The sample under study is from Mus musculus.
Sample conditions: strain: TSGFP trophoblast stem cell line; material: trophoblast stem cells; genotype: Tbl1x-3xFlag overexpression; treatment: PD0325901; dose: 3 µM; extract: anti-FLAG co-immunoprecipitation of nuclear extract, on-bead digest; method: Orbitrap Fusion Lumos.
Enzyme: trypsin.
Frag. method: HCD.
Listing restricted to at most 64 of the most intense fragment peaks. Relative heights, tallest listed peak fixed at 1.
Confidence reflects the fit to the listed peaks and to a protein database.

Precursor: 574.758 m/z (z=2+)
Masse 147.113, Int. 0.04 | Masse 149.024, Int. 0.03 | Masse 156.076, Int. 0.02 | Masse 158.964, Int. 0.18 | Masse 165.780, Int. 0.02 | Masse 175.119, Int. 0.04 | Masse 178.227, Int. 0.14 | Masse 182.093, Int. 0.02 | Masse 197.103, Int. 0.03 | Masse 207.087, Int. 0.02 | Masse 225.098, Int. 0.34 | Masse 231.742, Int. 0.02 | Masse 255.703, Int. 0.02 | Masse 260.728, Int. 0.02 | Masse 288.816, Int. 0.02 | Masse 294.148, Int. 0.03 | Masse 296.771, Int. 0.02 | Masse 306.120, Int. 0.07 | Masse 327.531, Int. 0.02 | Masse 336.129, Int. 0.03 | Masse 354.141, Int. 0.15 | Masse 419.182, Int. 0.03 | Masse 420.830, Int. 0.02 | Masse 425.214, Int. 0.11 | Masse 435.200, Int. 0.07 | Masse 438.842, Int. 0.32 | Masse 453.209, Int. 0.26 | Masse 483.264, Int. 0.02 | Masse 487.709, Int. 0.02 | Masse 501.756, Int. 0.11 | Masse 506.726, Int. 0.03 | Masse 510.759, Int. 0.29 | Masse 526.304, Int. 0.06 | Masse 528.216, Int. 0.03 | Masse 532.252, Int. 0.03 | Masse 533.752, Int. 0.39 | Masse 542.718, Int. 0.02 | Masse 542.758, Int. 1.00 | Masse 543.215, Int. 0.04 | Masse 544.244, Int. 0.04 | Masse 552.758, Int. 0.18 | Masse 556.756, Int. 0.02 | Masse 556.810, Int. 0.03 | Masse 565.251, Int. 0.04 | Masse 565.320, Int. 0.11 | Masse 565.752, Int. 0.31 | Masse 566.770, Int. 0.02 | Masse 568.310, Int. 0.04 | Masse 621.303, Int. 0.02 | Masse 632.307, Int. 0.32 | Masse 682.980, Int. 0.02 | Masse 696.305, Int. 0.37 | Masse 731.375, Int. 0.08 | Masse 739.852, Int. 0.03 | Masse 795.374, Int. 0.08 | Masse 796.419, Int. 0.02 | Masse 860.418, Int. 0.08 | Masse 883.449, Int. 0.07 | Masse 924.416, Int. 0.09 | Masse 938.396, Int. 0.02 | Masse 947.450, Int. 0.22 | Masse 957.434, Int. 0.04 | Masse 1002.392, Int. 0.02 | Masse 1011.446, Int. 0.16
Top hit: HSEVPASM(ox)M(ox)K
ID confidence: secure
Monoisotopic mass: 1147.5002 Da
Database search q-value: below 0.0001
Protein match: LINE-1 type transposase domain-containing protein 1 (L1td1, Q587J6)
Species: Mus musculus
Neutral mass: 1147.501 Da
Fragment annotation: 542.76 = parent-CH4SO++, 696.31 = y6, 225.10 = b2, 632.31 = y6-CH4SO, 565.75 = parent-H2O++, 453.21 = b4, 947.45 = y9-CH4SO, 1011.45 = y9, 354.14 = b3, 425.21 = a4, 924.42 = y8, 795.37 = y7, 860.42 = y8-CH4SO, 731.38 = y7-CH4SO, 435.20 = b4-H2O, 147.11 = y1, 294.15 = y2, 197.10 = a2, 419.18 = b8-H2O++, 336.13 = b3-H2O, 528.22 = y4, 532.25 = b5-H2O, 621.30 = b6, 207.09 = b2-H2O